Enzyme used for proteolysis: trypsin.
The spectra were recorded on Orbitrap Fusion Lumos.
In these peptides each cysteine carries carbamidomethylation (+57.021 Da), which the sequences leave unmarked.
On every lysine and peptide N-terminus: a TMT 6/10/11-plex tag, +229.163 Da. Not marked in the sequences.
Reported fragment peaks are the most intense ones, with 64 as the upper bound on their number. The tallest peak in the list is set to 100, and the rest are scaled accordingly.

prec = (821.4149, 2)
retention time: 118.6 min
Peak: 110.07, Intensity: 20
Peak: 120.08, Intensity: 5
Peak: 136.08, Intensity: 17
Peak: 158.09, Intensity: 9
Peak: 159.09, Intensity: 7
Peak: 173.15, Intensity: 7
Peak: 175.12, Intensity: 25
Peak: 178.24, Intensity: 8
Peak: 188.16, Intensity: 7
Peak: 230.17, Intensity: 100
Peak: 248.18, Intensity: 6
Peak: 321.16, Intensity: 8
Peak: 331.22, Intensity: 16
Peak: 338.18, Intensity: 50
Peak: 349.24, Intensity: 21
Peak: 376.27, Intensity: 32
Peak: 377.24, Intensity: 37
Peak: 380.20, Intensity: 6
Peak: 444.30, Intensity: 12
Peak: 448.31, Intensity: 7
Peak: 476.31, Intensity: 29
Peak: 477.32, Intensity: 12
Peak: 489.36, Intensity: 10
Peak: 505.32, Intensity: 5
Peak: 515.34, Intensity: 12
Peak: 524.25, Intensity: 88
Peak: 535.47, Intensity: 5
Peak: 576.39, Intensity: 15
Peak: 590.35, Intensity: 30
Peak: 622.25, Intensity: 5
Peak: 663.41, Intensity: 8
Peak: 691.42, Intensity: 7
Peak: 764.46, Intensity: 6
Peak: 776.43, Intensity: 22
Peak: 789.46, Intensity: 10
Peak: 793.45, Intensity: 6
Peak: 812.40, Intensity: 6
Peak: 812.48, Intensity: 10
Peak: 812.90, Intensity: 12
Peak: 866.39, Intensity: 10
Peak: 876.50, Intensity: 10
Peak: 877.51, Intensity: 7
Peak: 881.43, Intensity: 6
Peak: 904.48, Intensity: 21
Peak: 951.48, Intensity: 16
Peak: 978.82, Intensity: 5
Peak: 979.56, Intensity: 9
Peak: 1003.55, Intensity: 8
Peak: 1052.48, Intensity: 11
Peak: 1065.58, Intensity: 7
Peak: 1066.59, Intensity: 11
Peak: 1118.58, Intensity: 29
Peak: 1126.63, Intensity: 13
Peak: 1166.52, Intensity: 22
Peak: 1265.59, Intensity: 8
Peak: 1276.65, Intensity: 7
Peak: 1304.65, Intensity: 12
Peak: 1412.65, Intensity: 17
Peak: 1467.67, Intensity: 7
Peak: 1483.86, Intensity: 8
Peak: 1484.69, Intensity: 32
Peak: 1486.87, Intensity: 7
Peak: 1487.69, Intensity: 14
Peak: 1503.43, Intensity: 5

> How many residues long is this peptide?
It has 11 residues.

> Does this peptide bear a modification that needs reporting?
Nope.

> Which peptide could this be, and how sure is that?
1. FVNWQVDGEYR (confidence 99%)

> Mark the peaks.
120.08: Imm-F | 136.08: Imm-Y | 158.09: y1-NH3 | 159.09: Imm-W | 175.12: y1 | 230.17: cleaved tag | 321.16: y2-NH3 | 338.18: y2 | 349.24: a1 | 377.24: b1 | 448.31: a2 | 476.31: b2 | 524.25: y4 | 590.35: b3 | 622.25: y5-NH3 | 776.43: b4 | 812.40: p-H2O++ | 812.90: p-NH3++ | 866.39: y7 | 904.48: b5 | 1003.55: b6 | 1052.48: y8 | 1118.58: b7 | 1166.52: y9 | 1265.59: y10 | 1276.65: a9 | 1304.65: b9
Probable second peptide in the scan: TLAFTSVDVTK, 2+, precursor 820.49. Ions: 376.27: y1 | 444.30: b2 | 477.32: y2 | 515.34: b3 | 576.39: y3 | 691.42: y4 | 877.51: y6